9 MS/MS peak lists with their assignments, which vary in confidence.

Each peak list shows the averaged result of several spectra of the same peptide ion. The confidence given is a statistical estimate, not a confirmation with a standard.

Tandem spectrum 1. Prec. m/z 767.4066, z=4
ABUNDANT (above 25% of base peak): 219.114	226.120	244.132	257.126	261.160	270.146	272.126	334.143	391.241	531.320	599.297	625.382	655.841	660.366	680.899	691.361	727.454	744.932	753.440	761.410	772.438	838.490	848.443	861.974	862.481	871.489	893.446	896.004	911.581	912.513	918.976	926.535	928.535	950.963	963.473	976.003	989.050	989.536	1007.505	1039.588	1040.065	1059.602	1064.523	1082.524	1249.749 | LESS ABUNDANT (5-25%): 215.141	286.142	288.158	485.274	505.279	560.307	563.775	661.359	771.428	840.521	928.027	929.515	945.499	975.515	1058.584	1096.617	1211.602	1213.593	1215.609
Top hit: AEAFLNTELTWDGIQQPLLGHKVNPFK - 90%
Modifications: none
Elemental formula: C142H216N36O40
Calculated monoisotopic mass: 3065.5975 Da
Labelled peaks: 244.132 a3; 272.126 b3; 286.142 DGI internal; 391.241 y3; 505.279 y4; 625.382 y11^2+; 680.899 y12-17^2+; 744.932 y13-17^2+; 753.440 y13^2+; 838.490 y15^2+; 896.004 y16^2+; 926.535 y8; 989.050 y17^2+; 989.536 y17^2+ 13C; 1249.749 y11

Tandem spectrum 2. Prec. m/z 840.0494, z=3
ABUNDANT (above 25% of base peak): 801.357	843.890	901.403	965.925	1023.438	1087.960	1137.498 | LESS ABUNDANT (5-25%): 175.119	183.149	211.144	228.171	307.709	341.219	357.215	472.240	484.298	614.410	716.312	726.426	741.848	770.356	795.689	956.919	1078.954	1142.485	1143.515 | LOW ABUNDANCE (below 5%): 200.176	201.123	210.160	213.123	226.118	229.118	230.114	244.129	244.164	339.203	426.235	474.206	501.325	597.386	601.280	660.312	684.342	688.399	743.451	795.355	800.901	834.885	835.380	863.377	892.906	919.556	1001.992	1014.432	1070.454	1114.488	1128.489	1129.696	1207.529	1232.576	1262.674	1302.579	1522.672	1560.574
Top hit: unassigned

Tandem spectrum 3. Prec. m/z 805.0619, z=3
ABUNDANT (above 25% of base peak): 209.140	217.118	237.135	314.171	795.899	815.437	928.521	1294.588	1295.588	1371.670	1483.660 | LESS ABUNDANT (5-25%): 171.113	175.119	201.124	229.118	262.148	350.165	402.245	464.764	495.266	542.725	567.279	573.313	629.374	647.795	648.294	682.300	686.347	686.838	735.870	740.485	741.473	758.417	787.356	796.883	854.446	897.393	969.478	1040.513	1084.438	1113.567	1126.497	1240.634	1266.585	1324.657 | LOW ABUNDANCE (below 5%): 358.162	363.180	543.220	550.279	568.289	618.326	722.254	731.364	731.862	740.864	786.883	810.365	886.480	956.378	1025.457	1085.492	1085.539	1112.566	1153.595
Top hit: ICTGTSSRHVMSIADHVVQESR - 90%
Modifications: none
Elemental formula: C98H165N33O34S2
Calculated monoisotopic mass: 2412.1638 Da
Labelled peaks: 175.119 y1; 262.148 y2; 568.289 y10-18^2+; 618.326 y5; 686.347 y12^2+; 686.838 y12^2+ 13C; 735.870 y13^2+; 795.899 y14-17^2+; 854.446 y7; 969.478 y8; 1040.513 y9; 1153.595 y10; 1240.634 y11; 1371.670 y12

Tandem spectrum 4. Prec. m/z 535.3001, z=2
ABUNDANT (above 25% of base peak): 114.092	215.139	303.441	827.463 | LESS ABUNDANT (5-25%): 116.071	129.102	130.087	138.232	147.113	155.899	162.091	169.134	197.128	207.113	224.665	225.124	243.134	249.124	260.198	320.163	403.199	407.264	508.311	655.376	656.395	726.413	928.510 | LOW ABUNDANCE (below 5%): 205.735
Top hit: [+42.0106]-VTTAFTFIK - 99%
Modifications: acetylation on the N-terminus
Elemental formula: C52H80N10O14
Calculated monoisotopic mass: 1068.5855 Da
Labelled peaks: 114.092 a1; 129.102 y1-18; 130.087 y1-17; 147.113 y1; 215.139 a2; 225.124 b2-18; 243.134 b2; 249.124 FT internal; 260.198 y2; 320.163 TAF internal; 407.264 y3; 508.311 y4; 655.376 y5; 726.413 y6; 827.463 y7; 928.510 y8

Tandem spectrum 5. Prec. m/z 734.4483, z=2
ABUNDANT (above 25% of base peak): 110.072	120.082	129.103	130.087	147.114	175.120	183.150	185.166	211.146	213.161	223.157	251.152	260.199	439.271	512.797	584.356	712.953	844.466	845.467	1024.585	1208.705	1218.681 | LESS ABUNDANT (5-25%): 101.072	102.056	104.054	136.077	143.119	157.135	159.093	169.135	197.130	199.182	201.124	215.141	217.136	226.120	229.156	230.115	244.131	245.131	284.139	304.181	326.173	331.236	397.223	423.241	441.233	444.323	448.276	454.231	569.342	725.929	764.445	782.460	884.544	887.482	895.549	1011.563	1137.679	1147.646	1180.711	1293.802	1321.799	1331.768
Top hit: IR[+43.0058]ASLPTIELALK - 99%
Modifications: carbamylation on R2
Elemental formula: C66H118N18O19
Calculated monoisotopic mass: 1466.8821 Da
Labelled peaks: 102.056 immonium E; 129.103 y1-18; 130.087 y1-17; 147.114 y1; 260.199 y2; 331.236 y3; 439.271 b8-18^2+; 441.233 PTIE internal; 444.323 y4; 448.276 b8^2+; 512.797 b9^2+; 569.342 b10^2+; 584.356 b5; 764.445 b7-18; 782.460 b7; 884.544 y8; 895.549 b8; 1024.585 b9; 1137.679 b10; 1180.711 a11; 1208.705 b11; 1293.802 a12; 1321.799 b12

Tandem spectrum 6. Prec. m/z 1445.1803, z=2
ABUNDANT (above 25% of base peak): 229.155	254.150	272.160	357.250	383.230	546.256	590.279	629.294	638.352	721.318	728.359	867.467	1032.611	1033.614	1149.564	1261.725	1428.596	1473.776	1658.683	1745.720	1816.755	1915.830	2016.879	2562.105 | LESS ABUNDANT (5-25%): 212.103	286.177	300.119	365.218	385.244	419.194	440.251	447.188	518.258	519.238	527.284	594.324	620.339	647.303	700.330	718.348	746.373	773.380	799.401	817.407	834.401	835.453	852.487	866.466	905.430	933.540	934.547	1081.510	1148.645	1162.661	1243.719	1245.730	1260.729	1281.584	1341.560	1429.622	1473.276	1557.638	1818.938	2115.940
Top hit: VTAIPSDFVTVASTESC[+31.9898]PFAIMANEEK - 90%
Modifications: dioxidation on C17
Elemental formula: C125H197N29O45S2
Calculated monoisotopic mass: 2888.3460 Da
Labelled peaks: 254.150 b3-18; 272.160 b3; 357.250 a4; 385.244 b4; 519.238 y4; 590.279 y5; 721.318 y6; 834.401 y7; 905.430 y8; 1149.564 y10

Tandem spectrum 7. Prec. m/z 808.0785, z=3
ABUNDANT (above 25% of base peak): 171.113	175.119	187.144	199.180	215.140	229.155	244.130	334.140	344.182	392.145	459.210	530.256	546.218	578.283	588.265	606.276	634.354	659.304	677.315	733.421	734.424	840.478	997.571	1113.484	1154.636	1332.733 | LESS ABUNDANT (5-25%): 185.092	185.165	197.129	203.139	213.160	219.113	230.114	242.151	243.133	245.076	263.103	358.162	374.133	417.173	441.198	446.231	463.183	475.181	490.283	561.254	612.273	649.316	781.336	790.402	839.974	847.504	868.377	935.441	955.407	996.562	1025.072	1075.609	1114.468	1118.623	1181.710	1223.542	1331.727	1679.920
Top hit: RILDVIETGLAQGTSSGYDAEAR - 90%
Modifications: none
Elemental formula: C102H168N30O38
Calculated monoisotopic mass: 2421.2136 Da
Labelled peaks: 175.119 y1; 358.162 y3-17; 446.231 y4; 490.283 b9-18^2+; 561.254 y5; 612.273 y12-18^2+; 734.424 b14^2+; 781.336 y7; 868.377 y8; 955.407 y9; 997.571 b9; 1113.484 y11; 1181.710 b11; 1223.542 y12-18

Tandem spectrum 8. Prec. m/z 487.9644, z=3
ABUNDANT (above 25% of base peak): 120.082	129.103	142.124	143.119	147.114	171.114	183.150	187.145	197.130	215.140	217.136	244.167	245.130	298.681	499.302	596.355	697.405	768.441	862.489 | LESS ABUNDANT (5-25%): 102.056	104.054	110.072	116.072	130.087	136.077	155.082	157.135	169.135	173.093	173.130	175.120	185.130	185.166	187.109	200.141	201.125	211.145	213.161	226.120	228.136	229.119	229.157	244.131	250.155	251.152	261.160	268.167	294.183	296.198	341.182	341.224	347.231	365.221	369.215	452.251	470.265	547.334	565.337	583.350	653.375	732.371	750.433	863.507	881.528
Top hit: IITGPVIATPPVQR - 90%
Modifications: none
Elemental formula: C67H116N18O18
Calculated monoisotopic mass: 1460.8715 Da
Labelled peaks: 175.120 y1; 250.155 y4^2+; 294.183 PPV internal; 298.681 y5^2+; 369.215 ITGP internal; 499.302 y4; 596.355 y5; 697.405 y6; 750.433 y7-18; 768.441 y7; 881.528 y8

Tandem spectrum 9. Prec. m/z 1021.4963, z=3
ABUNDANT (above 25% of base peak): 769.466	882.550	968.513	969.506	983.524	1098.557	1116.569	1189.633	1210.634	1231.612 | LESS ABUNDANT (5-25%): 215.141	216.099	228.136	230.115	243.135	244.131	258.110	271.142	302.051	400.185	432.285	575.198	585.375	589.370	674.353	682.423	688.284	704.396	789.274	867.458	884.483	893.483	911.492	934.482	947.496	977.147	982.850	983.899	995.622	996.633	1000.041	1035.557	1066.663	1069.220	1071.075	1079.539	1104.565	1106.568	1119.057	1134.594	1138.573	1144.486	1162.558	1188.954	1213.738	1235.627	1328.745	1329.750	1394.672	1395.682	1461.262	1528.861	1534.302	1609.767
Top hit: QTGC[+57.0215]AMLC[+57.0215]AANVQEAQDF[+0.9840]ALISHIATLK - 90%
Modifications: carbamidomethylation on C4, carbamidomethylation on C8 and deamidation on F18
Elemental formula: C130H212N36O43S3
Calculated monoisotopic mass: 3061.4671 Da
Labelled peaks: 230.115 b2; 432.285 y4; 682.423 y6; 769.466 y7; 882.550 y8; 884.483 y16-18^2+; 893.483 y16^2+; 995.622 y9; 996.633 y9 13C; 1000.041 y18^2+; 1035.557 y19^2+; 1066.663 y10; 1071.075 y20^2+; 1329.750 y12; 1528.861 y14

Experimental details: Species of origin: Escherichia coli. The spectra were recorded with HCD fragmentation.